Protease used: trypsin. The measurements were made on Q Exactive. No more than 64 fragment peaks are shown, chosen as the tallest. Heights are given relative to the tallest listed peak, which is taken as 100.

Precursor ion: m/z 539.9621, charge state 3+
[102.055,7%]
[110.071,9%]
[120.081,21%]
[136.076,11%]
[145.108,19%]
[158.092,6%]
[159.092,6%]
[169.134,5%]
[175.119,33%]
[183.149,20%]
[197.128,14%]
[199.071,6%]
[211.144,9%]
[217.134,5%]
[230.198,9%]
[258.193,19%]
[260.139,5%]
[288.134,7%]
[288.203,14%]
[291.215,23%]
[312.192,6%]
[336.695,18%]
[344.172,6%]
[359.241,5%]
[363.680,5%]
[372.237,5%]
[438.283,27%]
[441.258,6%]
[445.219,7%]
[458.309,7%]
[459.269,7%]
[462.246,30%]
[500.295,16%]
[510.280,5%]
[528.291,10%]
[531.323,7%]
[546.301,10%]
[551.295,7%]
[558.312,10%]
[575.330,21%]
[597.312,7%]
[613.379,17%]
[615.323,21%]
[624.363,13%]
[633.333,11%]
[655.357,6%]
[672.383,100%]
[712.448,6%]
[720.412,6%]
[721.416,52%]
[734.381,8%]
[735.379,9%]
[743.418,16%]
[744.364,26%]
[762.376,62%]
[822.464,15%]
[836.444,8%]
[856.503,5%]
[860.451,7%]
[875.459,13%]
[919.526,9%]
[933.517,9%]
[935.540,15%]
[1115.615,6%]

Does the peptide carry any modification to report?
Yes: an iTRAQ 4-plex tag on the N-terminus.

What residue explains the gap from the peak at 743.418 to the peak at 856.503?
The separation is 113.085, consistent with leucine or isoleucine (L/I) at residue mass 113.084.

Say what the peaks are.
imm E at 102.055; tag ion at 145.108; y1-NH3 at 158.092; imm W at 159.092; y1 at 175.119; PI-CO internal at 183.149; PI internal at 211.144; a1 at 230.198; b1 at 258.193; TW-CO internal at 260.139; TW internal at 288.134; PIT internal at 312.192; y5(2+) at 336.695; y2-NH3 at 344.172; b2 at 372.237; b3-H2O at 441.258; y3-NH3 at 445.219; b3 at 459.269; y3 at 462.246; b4-H2O at 528.291; b4 at 546.301; y4 at 575.330; b5-H2O at 615.323; b5 at 633.333; y5-NH3 at 655.357; y5 at 672.383; a6 at 734.381; y6 at 743.418; b6-H2O at 744.364; b6 at 762.376; y7 at 856.503; b7 at 875.459

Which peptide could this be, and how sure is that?
1. [iTRAQ4plex]-LNSSSELAPITWR | near certain, 99%

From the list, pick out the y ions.
y1, y3, y4, y5, y6 and y7.

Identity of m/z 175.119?
m/z 175.119 is due to y1, that is, the last residue (R), charge 1+.